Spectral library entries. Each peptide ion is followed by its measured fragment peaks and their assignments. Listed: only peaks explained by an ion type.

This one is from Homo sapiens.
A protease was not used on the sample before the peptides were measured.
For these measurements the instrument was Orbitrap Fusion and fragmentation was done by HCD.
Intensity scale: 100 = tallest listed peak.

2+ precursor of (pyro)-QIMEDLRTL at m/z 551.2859
84.045 : 12 [a1]
86.097 : 59 [imm L/I]
102.056 : 8 [imm E]
104.054 : 92 [imm M]
112.088 : 4 [imm R-NH3]
132.103 : 14 [y1]
197.130 : 19 [a2]
201.126 : 7 [DL-CO internal]
215.142 : 4 [y2-H2O]
225.125 : 3 [b2]
229.121 : 4 [DL internal]
233.098 : 9 [ME-CO internal]
233.152 : 27 [y2]
245.080 : 4 [ED internal]
261.093 : 28 [ME internal]
270.196 : 4 [LR internal]
328.172 : 3 [a3]
356.168 : 35 [b3]
371.242 : 3 [y3-H2O]
372.228 : 4 [y3-NH3]
376.122 : 14 [MED internal]
385.225 : 4 [DLR internal]
389.255 : 58 [y3]
430.226 : 9 [y7-H2O++]
439.231 : 44 [y7++]
484.329 : 3 [y4-H2O]
485.212 : 14 [b4]
502.341 : 83 [y4]
514.268 : 5 [EDLR internal]
542.286 : 16 [p-H2O++]
599.358 : 5 [y5-H2O]
600.241 : 20 [b5]
617.369 : 100 [y5]
713.327 : 8 [b6]
728.402 : 21 [y6-H2O]
746.414 : 85 [y6]
841.439 : 4 [a7]
869.429 : 37 [b7]
877.455 : 17 [y7]
952.466 : 5 [b8-H2O]
970.478 : 20 [b8]
Confidence in the match: very high, 99%

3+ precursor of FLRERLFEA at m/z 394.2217
86.096 : 9 [imm L/I]
90.055 : 19 [y1]
102.055 : 10 [imm E]
112.087 : 4 [imm R-NH3]
120.081 : 73 [imm F]
201.087 : 13 [y2-H2O]
233.165 : 9 [a2]
249.124 : 1 [FE-CO internal]
261.160 : 2 [b2]
270.193 : 1 [LR internal]
277.119 : 1 [FE internal]
286.152 : 2 [RE internal]
343.193 : 2 [b5-NH3++]
351.706 : 25 [b5++]
388.218 : 17 [p-H2O+++]
389.267 : 1 [a3]
400.233 : 4 [b3-NH3]
408.250 : 9 [b6++]
417.261 : 3 [b3]
451.747 : 3 [y7-H2O++]
460.752 : 2 [y7++]
481.783 : 44 [b7++]
508.289 : 10 [y8-H2O++]
517.294 : 3 [y8++]
518.308 : 4 [a4]
537.299 : 2 [b8-H2O++]
546.305 : 100 [b4]
685.378 : 6 [b5-NH3]
798.463 : 5 [b6-NH3]
815.489 : 1 [b6]
945.531 : 1 [b7-NH3]
Confidence in the match: very high, 99%

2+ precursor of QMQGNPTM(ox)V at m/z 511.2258
84.044 : 33 [imm Q-NH3]
101.071 : 39 [a1]
104.053 : 6 [imm M]
118.086 : 36 [y1]
171.113 : 13 [PT-CO internal]
172.072 : 5 [GN internal]
181.097 : 27 [PT-H2O internal]
186.087 : 11 [QG internal]
199.108 : 6 [PT internal]
201.123 : 48 [y2-CH4SO]
232.112 : 11 [a2]
242.096 : 18 [b2-H2O]
243.080 : 16 [b2-NH3]
247.111 : 10 [y2-H2O]
249.090 : 5 [TM(ox) internal]
260.106 : 14 [b2]
265.122 : 89 [y2]
300.130 : 17 [QGN internal]
302.171 : 6 [y3-CH4SO]
328.132 : 16 [PTM(ox)-H2O internal]
346.142 : 8 [PTM(ox) internal]
366.170 : 9 [y3]
371.138 : 32 [b3-NH3]
388.164 : 7 [b3]
399.224 : 9 [y4-CH4SO]
427.176 : 5 [b4-H2O]
428.160 : 8 [b4-NH3]
445.212 : 9 [y4-H2O]
463.222 : 100 [y4]
479.227 : 11 [p-CH4SO++]
502.220 : 13 [p-H2O++]
502.714 : 8 [p-NH3++]
541.219 : 60 [b5-H2O]
542.206 : 25 [b5-NH3]
559.229 : 89 [b5]
739.318 : 29 [b7-H2O]
740.307 : 20 [b7-NH3]
744.338 : 6 [y7-H2O]
757.329 : 43 [b7]
904.363 : 21 [b8]
Confidence in the match: very high, 99%

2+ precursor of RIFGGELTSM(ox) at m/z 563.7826
84.045 : 5 [imm E-H2O]
86.097 : 33 [imm L/I]
102.056 : 5 [imm E]
112.088 : 4 [imm R-NH3]
120.082 : 5 [imm F]
166.055 : 100 [y1]
189.089 : 29 [y2-CH4SO]
235.077 : 11 [y2-H2O]
242.200 : 4 [a2]
244.095 : 3 [GGE internal]
253.088 : 88 [y2]
253.169 : 6 [b2-NH3]
270.195 : 7 [b2]
336.126 : 4 [y3-H2O]
354.137 : 27 [y3]
389.267 : 2 [a3]
417.266 : 8 [b3]
428.742 : 3 [b8-H2O++]
437.747 : 5 [b8++]
467.222 : 10 [y4]
472.259 : 8 [b9-H2O++]
474.287 : 4 [b4]
503.313 : 3 [a5]
514.283 : 5 [b5-NH3]
531.310 : 12 [b5]
554.782 : 46 [p-H2O++]
632.359 : 33 [a6]
643.327 : 12 [b6-NH3]
660.354 : 90 [b6]
710.308 : 4 [y7]
745.444 : 22 [a7]
773.439 : 60 [b7]
846.492 : 28 [a8]
856.476 : 24 [b8-H2O]
857.378 : 5 [y8]
874.487 : 84 [b8]
933.525 : 16 [a9]
943.509 : 12 [b9-H2O]
961.521 : 57 [b9]
Confidence in the match: very high, 99%

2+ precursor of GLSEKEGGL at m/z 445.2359
84.081 : 22 [imm K-NH3]
86.096 : 77 [imm L/I]
132.102 : 12 [y1]
143.118 : 100 [a2]
171.113 : 38 [b2]
240.135 : 10 [b3-H2O]
258.145 : 6 [b3]
360.182 : 11 [y7++]
436.229 : 41 [p-H2O++]
474.220 : 7 [SEKE internal]
503.282 : 19 [y5]
632.325 : 10 [y6]
701.346 : 7 [b7]
719.357 : 94 [y7]
Confidence in the match: very high, 99%